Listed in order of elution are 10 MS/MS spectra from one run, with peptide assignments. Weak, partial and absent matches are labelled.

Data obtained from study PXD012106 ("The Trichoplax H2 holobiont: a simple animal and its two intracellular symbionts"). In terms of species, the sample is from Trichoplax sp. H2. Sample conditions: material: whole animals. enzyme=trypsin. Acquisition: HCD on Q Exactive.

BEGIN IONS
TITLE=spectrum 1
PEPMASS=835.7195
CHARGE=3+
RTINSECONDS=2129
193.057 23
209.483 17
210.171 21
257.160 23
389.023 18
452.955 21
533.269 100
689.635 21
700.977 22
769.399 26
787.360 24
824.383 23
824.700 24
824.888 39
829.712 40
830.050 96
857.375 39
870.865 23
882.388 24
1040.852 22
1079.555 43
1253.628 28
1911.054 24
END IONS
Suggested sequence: KQQENNN(+0.98)GGGSHSSPNVHVGSQGGK - very likely
Elemental formula: C99H157N37O40 | Calculated mass: 2504.1389 Da | Precursor neutral mass: 2504.137 Da
Ion assignments:
- y_6, 533.269
- precursor-NH3+++, 830.050
- y_11, 1079.555
- precursor-H2O+++, 829.712
- b_7, 857.375
- y_18++, 824.888
- y_13, 1253.628
- y_8, 769.399
- b_2, 257.160

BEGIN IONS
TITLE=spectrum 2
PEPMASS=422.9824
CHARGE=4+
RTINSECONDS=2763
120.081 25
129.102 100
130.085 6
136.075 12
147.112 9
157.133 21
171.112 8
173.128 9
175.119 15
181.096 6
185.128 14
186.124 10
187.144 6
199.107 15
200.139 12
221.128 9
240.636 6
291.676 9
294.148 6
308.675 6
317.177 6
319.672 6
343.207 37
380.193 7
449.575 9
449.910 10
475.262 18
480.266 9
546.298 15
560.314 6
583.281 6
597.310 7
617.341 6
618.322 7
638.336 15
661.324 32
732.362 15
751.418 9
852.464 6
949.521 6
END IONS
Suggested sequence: KVDPN(+0.98)GKPTISAHPAR - very likely
Elemental formula: C73H121N23O23 | Calculated mass: 1687.9006 Da | Precursor neutral mass: 1687.900 Da
Ion assignments:
- y_3, 343.207
- y_9++, 475.262
- y_6, 638.336
- y_1, 175.119
- b_13+++ M+1, 449.910
- y_7, 751.418
- b_13+++, 449.575
- y_4, 480.266
- y_6++, 319.672
- y_9+++, 317.177
- y_8, 852.464
- y_9, 949.521
- y_4++, 240.636

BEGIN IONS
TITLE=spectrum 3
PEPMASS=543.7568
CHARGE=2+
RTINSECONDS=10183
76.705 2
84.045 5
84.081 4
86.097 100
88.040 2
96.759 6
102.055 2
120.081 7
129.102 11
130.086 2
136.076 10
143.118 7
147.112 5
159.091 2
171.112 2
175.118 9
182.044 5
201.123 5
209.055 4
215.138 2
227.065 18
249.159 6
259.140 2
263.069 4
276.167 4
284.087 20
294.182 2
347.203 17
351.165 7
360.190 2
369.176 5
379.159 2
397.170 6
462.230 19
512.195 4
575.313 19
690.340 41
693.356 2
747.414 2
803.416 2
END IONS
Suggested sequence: EN(-17.03)GLDIDATR - likely
Precursor neutral mass: 1085.499 Da
Ion assignments:
- immonium L/I, 86.097
- y_6, 690.340
- b_3, 284.087
- y_4, 462.230
- y_5, 575.313
- b_2, 227.065
- y_3, 347.203
- y_1, 175.118
- int GL-CO, 143.118
- b_4, 397.170
- a_4, 369.176
- immonium E-H2O, 84.045
- b_5, 512.195
- y_2, 276.167
- b_2-H2O, 209.055
- immonium D, 88.040
- y_7, 803.416
- b_4-H2O, 379.159
- y_2-NH3, 259.140
- a_1, 102.055
- int GL, 171.112

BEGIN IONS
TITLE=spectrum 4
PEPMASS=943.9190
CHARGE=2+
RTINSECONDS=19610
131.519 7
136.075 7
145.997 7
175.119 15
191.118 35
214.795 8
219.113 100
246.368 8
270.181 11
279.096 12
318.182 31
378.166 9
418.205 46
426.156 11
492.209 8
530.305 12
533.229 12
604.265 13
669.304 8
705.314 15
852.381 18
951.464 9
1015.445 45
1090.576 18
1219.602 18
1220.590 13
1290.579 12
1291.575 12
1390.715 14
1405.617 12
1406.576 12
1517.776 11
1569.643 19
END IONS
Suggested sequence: FAVYDFQ(+0.98)YFTADGGER - very likely
Elemental formula: C88H115N19O28 | Calculated mass: 1885.8159 Da | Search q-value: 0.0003 | Precursor neutral mass: 1885.823 Da
Ion assignments:
- b_2, 219.113
- y_4, 418.205
- y_9, 1015.445
- a_2, 191.118
- b_3, 318.182
- y_13, 1569.643
- y_8, 852.381
- y_7, 705.314
- y_1, 175.119
- y_6, 604.265
- y_11, 1291.575
- y_12, 1406.576
- int YD, 279.096
- y_5, 533.229
- int VYD, 378.166
- immonium Y, 136.075

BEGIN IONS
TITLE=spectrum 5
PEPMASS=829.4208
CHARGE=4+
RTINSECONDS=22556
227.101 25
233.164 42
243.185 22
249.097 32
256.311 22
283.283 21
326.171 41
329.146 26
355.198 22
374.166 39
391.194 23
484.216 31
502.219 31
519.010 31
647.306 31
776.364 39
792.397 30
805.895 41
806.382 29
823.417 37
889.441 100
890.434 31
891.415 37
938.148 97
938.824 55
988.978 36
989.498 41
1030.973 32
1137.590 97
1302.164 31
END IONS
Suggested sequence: TTGNQPIDVNPSLGPYKEAEVTIIESHEFK selected as M+1 - toss-up
Precursor neutral mass: 3313.654 Da (M+1 peak)
Ion assignments:
- y_7, 889.441
- y_25+++, 938.148
- y_20++, 1137.590
- int PID, 326.171
- y_6, 776.364
- b_4, 374.166
- y_5, 647.306
- b_5-H2O, 484.216
- b_5, 502.219
- int DVN, 329.146
- int PSLG, 355.198

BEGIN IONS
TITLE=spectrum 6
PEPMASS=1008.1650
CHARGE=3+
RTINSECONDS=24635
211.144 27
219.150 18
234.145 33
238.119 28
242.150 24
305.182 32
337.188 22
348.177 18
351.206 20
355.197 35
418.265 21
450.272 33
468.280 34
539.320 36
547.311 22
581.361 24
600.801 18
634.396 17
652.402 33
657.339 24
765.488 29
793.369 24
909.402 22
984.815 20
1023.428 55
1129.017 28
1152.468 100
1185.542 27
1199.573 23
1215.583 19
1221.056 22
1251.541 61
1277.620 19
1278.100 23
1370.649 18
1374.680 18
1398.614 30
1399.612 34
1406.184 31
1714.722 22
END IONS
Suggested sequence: IPASVLAILWDKDEAFVEDDMDELASK selected as M+2 - near certain
Elemental formula: C135H210N30O46S | Calculated mass: 3019.4736 Da | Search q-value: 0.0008 | Precursor neutral mass: 3021.473 Da (M+2 peak)
Ion assignments:
- y_10, 1152.468
- y_11, 1251.541
- y_9, 1023.428
- int PASVLA, 539.320
- int PASV, 355.197
- b_5, 468.280
- y_12 M+1, 1399.612
- b_5-H2O, 450.272
- b_7, 652.402
- y_2, 234.145
- y_3, 305.182
- y_12, 1398.614
- b_8, 765.488
- b_2, 211.144
- y_7, 793.369
- b_6, 581.361
- y_5, 547.311
- y_4, 418.265
- b_4-H2O, 351.206
- b_7-H2O, 634.396

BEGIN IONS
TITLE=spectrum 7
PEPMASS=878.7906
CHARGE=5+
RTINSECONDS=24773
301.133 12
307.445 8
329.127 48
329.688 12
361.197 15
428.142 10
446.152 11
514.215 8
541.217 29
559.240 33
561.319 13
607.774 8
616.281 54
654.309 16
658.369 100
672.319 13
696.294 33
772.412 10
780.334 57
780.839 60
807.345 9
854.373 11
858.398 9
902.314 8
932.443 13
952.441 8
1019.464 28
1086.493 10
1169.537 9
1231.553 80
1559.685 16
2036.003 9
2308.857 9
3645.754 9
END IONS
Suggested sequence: DGTGELVWDLTQYDFQQQLDDNTFPAC(+57.02)PDSC(+57.02)NPSLWR selected as M+1 - likely; or DGTGEVLWDLTQYDFQQQLDDNTFPAC(+57.02)PDSC(+57.02)NPSLWR selected as M+1 - long shot
Precursor neutral mass: 4388.917 Da (M+1 peak)
Ion assignments for the leading candidate:
- y_5, 658.369
- y_10, 1231.553
- y_13++ M+1, 780.839
- y_13++, 780.334
- y_10++, 616.281
- int PAC(+57.02), 329.127
- y_11++, 696.294
- y_9-NH3++, 559.240
- y_8, 1019.464
- b_7-H2O, 654.309
- y_13, 1559.685
- y_2, 361.197
- b_7, 672.319
- y_7, 932.443
- y_4, 561.319
- y_5++, 329.688
- int DDNT, 446.152
- y_6, 772.412
- b_11-H2O, 1169.537
- b_8, 858.398
- y_10-NH3++, 607.774

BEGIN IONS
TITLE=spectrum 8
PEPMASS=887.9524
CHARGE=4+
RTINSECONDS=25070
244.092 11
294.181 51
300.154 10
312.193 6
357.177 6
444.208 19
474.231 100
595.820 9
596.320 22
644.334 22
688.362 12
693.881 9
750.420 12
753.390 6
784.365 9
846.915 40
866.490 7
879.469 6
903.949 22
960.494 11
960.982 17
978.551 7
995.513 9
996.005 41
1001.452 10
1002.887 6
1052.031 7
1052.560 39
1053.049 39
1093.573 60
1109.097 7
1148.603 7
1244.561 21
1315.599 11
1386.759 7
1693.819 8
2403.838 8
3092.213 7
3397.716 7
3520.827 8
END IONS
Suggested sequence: VPIPITEDLDPLTLLTDDATVAGWNNEGLPSDR selected as M+1 - very likely
Elemental formula: C156H247N39O55 | Calculated mass: 3546.7730 Da | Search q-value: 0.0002 | Precursor neutral mass: 3547.780 Da (M+1 peak)
Ion assignments:
- y_4, 474.231
- b_10, 1093.573
- int PIT-H2O, 294.181
- y_6, 644.334
- y_11, 1244.561
- y_8++, 444.208
- y_12, 1315.599
- y_9, 1001.452
- int EGL, 300.154
- b_13-H2O, 1386.759
- b_9, 978.551
- int PIT, 312.193

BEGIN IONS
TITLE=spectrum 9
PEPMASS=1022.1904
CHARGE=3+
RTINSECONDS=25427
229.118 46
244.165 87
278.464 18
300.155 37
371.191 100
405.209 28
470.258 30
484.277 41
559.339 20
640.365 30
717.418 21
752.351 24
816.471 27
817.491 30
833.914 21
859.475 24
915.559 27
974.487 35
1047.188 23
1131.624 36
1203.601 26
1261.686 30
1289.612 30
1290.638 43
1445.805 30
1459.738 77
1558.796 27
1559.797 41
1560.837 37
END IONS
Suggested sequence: TDLDSSIELSAENELAMLSEVVSATTLPK selected as M+1 - very likely
Elemental formula: C130H219N31O51S | Calculated mass: 3062.5217 Da | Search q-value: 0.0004 | Precursor neutral mass: 3063.549 Da (M+1 peak)
Ion assignments:
- y_2, 244.165
- y_11, 1131.624
- b_9, 974.487
- y_8, 816.471
- y_9, 915.559
- y_7, 717.418
- y_5, 559.339

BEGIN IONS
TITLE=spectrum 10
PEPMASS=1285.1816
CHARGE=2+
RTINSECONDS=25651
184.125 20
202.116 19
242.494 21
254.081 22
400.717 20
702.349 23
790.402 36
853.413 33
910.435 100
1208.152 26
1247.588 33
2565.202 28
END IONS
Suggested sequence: IYIDDGLISLLVTEIGPDFVM(+15.99)TK selected as M+1 - toss-up
Precursor neutral mass: 2568.349 Da (M+1 peak)
Ion assignments:
- y_8, 910.435
- b_7, 790.402
- y_7, 853.413